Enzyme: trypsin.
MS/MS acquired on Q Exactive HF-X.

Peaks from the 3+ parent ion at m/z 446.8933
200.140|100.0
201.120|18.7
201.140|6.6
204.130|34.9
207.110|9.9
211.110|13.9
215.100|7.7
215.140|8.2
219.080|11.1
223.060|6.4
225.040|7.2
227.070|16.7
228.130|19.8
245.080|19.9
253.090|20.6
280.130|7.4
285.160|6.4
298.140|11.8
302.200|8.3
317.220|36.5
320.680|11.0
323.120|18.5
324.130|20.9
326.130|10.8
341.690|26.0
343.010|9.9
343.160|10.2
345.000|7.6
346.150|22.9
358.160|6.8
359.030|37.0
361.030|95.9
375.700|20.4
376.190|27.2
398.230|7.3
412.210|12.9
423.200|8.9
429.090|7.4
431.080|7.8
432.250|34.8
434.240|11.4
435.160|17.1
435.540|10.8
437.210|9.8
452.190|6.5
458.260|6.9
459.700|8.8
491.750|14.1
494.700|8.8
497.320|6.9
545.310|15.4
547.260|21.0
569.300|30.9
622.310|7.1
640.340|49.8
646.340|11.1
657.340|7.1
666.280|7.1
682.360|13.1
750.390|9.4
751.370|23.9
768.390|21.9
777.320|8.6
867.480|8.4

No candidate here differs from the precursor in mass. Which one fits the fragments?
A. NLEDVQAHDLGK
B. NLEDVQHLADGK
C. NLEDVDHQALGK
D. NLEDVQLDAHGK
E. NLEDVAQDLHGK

NLEDVQAHDLGK, choice A.

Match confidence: very high, 99%
What each peak is:
ion	m/z
a2	200.140
b2-NH3	211.110
b2	228.130
int(ED)	245.080
y5++	285.160
y3	317.220
y6++	320.680
int(AHD)	324.130
int(DVQ)	343.160
int(LED)	358.160
y7-H2O++	375.700
y7-NH3++	376.190
int(HDLG)	423.200
y4	432.250
y8++	434.240
int(QAHD)	452.190
y9++	491.750
y10-H2O++	547.260
y5	569.300
y6	640.340
y7-H2O	750.390
y7-NH3	751.370
y7	768.390
y8	867.480